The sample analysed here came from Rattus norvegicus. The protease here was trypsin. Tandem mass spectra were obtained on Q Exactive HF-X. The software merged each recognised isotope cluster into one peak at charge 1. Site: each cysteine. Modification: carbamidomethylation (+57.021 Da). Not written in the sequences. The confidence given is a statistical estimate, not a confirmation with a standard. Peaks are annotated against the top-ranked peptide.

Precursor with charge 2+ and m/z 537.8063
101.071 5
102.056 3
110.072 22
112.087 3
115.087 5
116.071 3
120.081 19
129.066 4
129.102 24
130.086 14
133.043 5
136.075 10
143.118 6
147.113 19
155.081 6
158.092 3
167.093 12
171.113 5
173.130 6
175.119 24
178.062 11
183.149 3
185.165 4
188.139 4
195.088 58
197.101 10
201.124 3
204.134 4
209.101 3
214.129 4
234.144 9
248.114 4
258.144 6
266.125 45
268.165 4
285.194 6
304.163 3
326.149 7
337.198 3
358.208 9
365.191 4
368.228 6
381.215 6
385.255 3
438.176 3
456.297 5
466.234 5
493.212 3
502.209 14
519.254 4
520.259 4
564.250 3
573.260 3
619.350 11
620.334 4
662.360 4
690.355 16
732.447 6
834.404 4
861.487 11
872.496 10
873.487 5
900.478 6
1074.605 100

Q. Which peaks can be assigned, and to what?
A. precursor (1074.61), y1 (175.12), b6 (690.36), y5 (619.35), y7 (861.49), a8 (872.50), Imm-Y (136.08), b2-NH3 (197.10), y6-NH3++ (358.21), b3-NH3 (326.15), y3-NH3 (368.23), b8 (900.48), y6 (732.45), y4 (456.30), a6 (662.36), b2 (214.13), y1-NH3 (158.09), Imm-E (102.06), Imm-R-NH3 (112.09), y3 (385.26)

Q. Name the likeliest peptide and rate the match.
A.
  GREIYAPIR (prob. 99%)